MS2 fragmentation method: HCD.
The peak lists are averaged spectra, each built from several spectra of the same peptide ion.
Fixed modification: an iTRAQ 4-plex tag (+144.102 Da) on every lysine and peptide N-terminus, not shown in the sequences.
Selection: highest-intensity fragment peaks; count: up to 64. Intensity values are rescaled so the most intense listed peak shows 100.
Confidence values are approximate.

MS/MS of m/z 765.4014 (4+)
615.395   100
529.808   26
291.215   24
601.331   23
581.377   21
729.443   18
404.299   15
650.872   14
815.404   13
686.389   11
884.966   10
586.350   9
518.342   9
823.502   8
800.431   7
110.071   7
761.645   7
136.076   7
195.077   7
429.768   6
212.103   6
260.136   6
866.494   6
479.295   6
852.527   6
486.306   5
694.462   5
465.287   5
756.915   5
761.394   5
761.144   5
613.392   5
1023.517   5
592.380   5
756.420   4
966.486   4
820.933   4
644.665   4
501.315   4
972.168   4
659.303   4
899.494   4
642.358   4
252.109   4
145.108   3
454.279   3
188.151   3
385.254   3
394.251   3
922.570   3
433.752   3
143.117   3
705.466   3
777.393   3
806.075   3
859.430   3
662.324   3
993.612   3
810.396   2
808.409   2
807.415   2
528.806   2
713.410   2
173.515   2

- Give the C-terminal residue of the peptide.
  Lysine, symbol K.

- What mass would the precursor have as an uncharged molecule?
  Evaluating 4 × (m/z − 1.00728) gives 3057.576 Da.

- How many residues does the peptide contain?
  23 residues long.

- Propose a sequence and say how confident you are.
  DILDQAVIDRIDEQYNFHNPNIK
ID confidence: 99%
Not ruled out: -

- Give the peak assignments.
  [(615.395, "y4+"), (291.215, "y1+"), (601.331, "b4+"), (729.443, "y5+"), (404.299, "y2+"), (815.404, "b19+++"), (884.966, "b14++"), (518.342, "y3+"), (800.431, "b6+"), (110.071, "H immonium"), (761.645, "precursor-NH3++++ 2nd isotope"), (136.076, "Y immonium"), (212.103, "int(NP)"), (260.136, "b1+"), (866.494, "y6+"), (486.306, "b3+"), (756.915, "b12++ isotope"), (761.394, "precursor-NH3++++ isotope"), (761.144, "precursor-NH3++++"), (1023.517, "b16++"), (756.420, "b12++"), (820.933, "b13++"), (644.665, "y14+++"), (501.315, "y3-NH3+"), (899.494, "b7+"), (642.358, "b10++"), (252.109, "int(HN)"), (145.108, "intact tag"), (433.752, "y6++"), (777.393, "b18+++")]

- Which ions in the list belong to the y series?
  y1, y2, y3, y4, y5, y6 and y14.

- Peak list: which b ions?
  b1, b3, b4, b6, b7, b10, b12, b13, b14, b16, b18 and b19.

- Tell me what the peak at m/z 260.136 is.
  The ion at m/z 260.136 is b1+, corresponding to the first residue (D), charge 1+.